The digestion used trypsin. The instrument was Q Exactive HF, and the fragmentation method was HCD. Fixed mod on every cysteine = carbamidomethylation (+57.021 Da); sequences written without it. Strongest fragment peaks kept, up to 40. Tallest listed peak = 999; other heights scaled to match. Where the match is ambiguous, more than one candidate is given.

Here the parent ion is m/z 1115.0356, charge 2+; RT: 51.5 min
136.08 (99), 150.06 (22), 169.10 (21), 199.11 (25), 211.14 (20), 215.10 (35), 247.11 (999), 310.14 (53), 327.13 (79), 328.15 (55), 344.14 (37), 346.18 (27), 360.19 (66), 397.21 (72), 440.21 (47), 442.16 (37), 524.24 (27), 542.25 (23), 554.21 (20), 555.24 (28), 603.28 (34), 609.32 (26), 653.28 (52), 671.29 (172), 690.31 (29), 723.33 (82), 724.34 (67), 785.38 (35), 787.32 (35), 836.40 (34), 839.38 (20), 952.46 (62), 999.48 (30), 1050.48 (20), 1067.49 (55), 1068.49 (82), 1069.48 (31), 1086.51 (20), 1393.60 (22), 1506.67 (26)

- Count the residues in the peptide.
  Number of residues: 20.

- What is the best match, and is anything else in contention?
  VDEPTEPALDPNDLYSIIPM (99%)

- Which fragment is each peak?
  y_1	150.06
y_2	247.11
y_3	360.19
b_2	215.10
b_3	344.14
b_5	542.25
b_6	671.29
b_8	839.38
b_9	952.46
b_10	1067.49
b_13	1393.60
b_5-H2O	524.24
b_6-H2O	653.28
internal-PA	169.10
internal-PT	199.11
internal-IP	211.14
internal-EPT-H2O	310.14
internal-DPN	327.13
internal-EPT	328.15
internal-PALD	397.21
internal-LDPN	440.21
internal-DPND	442.16
internal-PNDLY	603.28
internal-PTEPAL	609.32
internal-PNDLYS	690.31
Imm-Y	136.08

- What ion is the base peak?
  m/z 247.11 is due to y_2, that is, the last 2 residues (PM), charge 1+.

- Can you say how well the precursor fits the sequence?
  The m/z calculates to 1115.0352, so the error is +0.3 ppm.

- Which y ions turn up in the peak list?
  y1, y2 and y3.

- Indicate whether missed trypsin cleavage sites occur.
  Missed cleavages: none.